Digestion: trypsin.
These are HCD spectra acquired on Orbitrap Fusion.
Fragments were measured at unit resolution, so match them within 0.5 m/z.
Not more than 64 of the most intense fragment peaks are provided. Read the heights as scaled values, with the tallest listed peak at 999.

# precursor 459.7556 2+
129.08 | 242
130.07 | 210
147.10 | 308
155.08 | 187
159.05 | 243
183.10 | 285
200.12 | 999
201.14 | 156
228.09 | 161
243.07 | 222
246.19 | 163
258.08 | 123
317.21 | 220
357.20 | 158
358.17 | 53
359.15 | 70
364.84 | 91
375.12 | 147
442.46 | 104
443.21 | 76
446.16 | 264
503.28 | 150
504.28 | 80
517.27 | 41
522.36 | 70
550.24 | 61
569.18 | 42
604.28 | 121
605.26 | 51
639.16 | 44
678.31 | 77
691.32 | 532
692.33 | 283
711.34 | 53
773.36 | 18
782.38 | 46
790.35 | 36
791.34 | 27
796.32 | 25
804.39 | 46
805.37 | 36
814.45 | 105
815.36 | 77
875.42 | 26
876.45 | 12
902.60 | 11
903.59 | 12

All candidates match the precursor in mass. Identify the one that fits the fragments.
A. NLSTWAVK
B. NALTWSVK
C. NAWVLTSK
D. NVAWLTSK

A; NLSTWAVK.

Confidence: confident
Peak assignments: y1 at 147.10, y2 at 246.19, y3 at 317.21, y4 at 503.28, y5 at 604.28, y6 at 691.32, y7 at 804.39, b2 at 228.09, y1-H2O at 129.08, a2 at 200.12, W immonium at 159.05, y5 iso1 at 605.26, y6 iso1 at 692.33